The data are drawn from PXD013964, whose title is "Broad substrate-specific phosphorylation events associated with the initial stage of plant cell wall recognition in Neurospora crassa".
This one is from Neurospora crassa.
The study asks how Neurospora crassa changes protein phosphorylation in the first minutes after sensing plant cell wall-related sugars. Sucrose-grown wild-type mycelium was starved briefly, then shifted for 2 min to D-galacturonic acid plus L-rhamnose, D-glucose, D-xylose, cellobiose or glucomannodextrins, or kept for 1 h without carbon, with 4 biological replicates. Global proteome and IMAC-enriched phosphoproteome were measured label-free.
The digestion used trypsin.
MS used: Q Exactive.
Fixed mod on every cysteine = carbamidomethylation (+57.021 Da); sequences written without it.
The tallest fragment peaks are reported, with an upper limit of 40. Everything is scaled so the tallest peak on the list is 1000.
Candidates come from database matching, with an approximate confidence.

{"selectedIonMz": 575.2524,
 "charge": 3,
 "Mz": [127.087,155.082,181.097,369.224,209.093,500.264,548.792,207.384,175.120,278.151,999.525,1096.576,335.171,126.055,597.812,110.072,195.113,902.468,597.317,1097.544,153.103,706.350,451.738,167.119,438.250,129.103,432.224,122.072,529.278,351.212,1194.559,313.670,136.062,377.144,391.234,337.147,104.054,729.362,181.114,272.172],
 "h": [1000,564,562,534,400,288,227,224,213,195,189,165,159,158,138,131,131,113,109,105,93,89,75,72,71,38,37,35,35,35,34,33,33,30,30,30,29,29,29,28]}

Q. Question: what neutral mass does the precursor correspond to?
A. Neutral mass: 1722.735 Da; formula: (m/z − 1.00728) × 3.

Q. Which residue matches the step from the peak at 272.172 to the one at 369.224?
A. Here the gap is 97.052, a match for proline (P) with its residue mass of 97.053.

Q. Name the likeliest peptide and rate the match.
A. GPPT(ph)PPPPVMHS(ph)PPR, 99%

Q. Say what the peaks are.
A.
104.054,immonium M
110.072,immonium H
127.087,a2
155.082,b2
167.119,int(PP-CO)
175.120,y1
195.113,int(PP)
272.172,y2
335.171,b4-H3PO4
337.147,y5++
369.224,y3
391.234,int(PPPV)
432.224,b5-H3PO4
438.250,y4-H3PO4
451.738,y8-H3PO4++
500.264,y9-H3PO4++
529.278,b6-H3PO4
548.792,y10-H3PO4++
597.317,y11-H3PO4++
706.350,y6-H3PO4
902.468,y8-H3PO4
999.525,y9-H3PO4
1096.576,y10-H3PO4
1194.559,y10